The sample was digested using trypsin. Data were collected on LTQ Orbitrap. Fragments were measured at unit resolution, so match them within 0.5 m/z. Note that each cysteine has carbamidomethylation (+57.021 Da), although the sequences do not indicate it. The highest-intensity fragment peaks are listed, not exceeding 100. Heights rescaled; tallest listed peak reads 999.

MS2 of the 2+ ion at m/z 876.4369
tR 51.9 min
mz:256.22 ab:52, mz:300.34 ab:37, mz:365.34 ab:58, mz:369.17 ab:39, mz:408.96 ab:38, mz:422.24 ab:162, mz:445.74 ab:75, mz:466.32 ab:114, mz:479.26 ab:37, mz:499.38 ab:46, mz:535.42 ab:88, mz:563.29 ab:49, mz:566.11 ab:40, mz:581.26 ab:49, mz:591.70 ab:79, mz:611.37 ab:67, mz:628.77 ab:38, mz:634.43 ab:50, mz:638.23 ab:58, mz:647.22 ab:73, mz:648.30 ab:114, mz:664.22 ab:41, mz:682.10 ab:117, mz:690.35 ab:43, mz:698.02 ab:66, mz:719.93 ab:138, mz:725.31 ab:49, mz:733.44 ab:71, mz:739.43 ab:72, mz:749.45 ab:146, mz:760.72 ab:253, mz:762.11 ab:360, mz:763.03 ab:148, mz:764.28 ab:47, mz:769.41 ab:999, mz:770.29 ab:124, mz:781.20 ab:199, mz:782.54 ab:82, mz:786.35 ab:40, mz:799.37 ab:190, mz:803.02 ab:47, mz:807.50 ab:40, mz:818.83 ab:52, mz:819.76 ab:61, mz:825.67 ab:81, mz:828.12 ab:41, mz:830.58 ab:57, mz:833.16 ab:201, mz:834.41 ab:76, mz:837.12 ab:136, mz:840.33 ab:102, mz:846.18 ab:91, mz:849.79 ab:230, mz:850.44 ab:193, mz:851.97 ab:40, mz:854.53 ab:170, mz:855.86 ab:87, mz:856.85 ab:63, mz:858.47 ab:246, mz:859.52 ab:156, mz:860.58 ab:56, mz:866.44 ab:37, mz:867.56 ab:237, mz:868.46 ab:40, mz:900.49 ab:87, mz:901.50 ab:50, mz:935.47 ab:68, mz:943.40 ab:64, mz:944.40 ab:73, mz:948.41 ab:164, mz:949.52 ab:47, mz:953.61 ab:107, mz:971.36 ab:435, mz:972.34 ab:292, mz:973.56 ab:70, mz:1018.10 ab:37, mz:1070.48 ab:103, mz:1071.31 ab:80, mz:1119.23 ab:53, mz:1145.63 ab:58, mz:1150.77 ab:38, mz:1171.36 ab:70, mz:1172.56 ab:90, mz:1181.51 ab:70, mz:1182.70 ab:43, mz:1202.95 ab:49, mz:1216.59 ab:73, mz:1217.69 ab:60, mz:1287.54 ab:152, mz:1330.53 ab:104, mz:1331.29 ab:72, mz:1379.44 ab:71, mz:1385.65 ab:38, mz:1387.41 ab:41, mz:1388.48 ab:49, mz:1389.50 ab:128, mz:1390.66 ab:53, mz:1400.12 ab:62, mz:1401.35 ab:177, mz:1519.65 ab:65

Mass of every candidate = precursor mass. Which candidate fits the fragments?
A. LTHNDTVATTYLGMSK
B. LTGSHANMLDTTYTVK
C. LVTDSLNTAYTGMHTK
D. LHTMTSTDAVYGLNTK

Candidate A: LTHNDTVATTYLGMSK. For the b and y ions, the match counts are 21 for A, 6 for B, 5 for C and 4 for D.

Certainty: very strong, 99%
Interpreted peaks: 422.24: y4, 535.42: y5 +L, 799.37: y7 +TY, 900.49: y8 +T, 971.36: y9 +A, 1070.48: y10 +V, 1171.36: y11 +T, 769.41: y14++ +HND, 466.32: b4, 581.26: b5 +D, 682.10: b6 +T, 781.20: b7 +V, 1330.53: b12, 1519.65: y14-H2O, 563.29: b5-H2O, 664.22: b6-H2O, 764.28: b7-NH3, 834.41: b8-H2O, 935.47: b9-H2O, 867.56: prec-H2O++, 901.50: y8 isotope, 972.34: y9 isotope, 1071.31: y10 isotope